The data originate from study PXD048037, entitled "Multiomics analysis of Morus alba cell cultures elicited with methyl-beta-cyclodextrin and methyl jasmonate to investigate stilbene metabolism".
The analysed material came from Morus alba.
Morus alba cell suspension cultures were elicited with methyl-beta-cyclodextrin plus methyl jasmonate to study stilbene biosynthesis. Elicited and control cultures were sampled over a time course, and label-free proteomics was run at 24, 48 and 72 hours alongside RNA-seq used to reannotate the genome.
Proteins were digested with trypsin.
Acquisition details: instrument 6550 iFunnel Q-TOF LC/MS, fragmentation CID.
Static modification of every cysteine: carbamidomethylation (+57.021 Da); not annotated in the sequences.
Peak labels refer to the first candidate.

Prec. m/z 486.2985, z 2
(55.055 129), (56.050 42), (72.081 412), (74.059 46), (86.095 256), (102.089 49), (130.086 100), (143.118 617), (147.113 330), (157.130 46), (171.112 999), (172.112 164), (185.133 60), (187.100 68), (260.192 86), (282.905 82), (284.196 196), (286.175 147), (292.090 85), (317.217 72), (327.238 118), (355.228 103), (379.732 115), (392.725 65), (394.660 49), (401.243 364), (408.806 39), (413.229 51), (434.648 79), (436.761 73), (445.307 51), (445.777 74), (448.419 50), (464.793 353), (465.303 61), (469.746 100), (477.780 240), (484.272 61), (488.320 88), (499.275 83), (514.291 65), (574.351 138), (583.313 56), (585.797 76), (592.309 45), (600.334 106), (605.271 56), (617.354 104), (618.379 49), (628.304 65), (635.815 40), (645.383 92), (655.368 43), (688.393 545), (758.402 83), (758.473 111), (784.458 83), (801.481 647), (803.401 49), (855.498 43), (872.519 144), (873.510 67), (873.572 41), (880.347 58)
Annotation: b2 = 171.112 | y7 = 801.481 | a2 = 143.118 | y6 = 688.393 | imm(V) = 72.081 | y7 2+ = 401.243 | y1 = 147.113 | imm(L/I) = 86.095 | parent-NH3 2+ = 477.780 | b3 = 284.196 | y8 = 872.519 | a4 = 327.238 | y5-NH3 = 600.334 | y5 = 617.354 | b4 = 355.228 | y1-NH3 = 130.086 | y4 = 488.320 | y7-NH3 = 784.458 | y8 2+ = 436.761 | y3 = 317.217 | y7-NH3 2+ = 392.725 | b5 = 484.272 | b6 = 655.368 | y8-NH3 = 855.498
Peptide candidates:
* VALAEK[Carbamyl]GIK (0.80)
Neutral mass: 970.582 Da